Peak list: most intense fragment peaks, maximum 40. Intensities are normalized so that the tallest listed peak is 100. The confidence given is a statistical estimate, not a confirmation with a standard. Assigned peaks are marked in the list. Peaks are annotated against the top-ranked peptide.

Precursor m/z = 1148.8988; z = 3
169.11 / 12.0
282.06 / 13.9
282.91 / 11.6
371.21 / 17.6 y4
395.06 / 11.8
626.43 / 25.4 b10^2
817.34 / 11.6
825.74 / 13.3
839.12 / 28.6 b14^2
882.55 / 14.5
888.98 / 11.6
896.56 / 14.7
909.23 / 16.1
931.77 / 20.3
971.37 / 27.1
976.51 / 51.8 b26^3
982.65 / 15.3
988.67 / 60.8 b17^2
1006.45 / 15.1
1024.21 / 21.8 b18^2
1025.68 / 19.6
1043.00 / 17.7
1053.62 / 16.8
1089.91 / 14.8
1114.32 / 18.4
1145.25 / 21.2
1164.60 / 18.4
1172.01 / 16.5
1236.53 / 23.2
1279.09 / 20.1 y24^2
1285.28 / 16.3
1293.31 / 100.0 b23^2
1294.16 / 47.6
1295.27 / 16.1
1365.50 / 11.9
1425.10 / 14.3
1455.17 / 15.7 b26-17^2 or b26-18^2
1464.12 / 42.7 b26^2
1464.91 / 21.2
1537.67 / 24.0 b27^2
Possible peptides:
1) VRREEAFPHEVINVLADAPNPDDPEDFPALA via the M+1 peak: 0.15
2) VRREEAFPHEVINVLADAPN(+0.98)PDDPEDFPALA: 0.05

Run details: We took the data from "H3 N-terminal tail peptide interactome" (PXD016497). The sample originates from Xenopus laevis. Conditions of this sample: material: egg extract; extract: biotinylated H3.3 N-terminal tail peptide pull-down, streptavidin beads. Proteolytic enzyme: trypsin. Spectra from Orbitrap Fusion, fragmentation method HCD. Expect fragment mass errors of up to 0.5 m/z.